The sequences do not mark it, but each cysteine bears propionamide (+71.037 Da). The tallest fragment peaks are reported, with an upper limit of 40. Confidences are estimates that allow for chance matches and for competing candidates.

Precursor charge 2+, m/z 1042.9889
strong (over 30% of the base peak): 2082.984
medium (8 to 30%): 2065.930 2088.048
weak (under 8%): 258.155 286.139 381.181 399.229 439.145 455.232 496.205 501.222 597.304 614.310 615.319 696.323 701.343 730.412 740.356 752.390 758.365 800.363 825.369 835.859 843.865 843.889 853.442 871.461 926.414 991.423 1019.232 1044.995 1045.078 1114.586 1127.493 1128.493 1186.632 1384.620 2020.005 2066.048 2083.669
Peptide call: GDIISQSGLSNSTESLDSM(ox)K - secure, 99%
Mods: oxidation on M19; Formula: C83H141N23O37S; Bonds covered: 13 of 19; Measured neutral mass: 2083.963 Da; Residues whose order the peaks leave open: G1-I3, N11-S12, S15-L16, S18-K20
Peak labels: [(286.139, "b3+"), (381.181, "y3+"), (399.229, "b4+"), (496.205, "y4+"), (614.310, "b6+"), (696.323, "y6+"), (701.343, "b7+"), (740.356, "b8-H2O+"), (758.365, "b8+"), (800.363, "y15++"), (825.369, "y7+"), (843.889, "y16++"), (853.442, "b9-H2O+"), (871.461, "b9+"), (926.414, "y8+"), (1127.493, "y10+"), (1384.620, "y13+")]

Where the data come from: The sample under study is from Homo sapiens. Proteins were cut into peptides with trypsin. Instrument used: timsTOF Pro.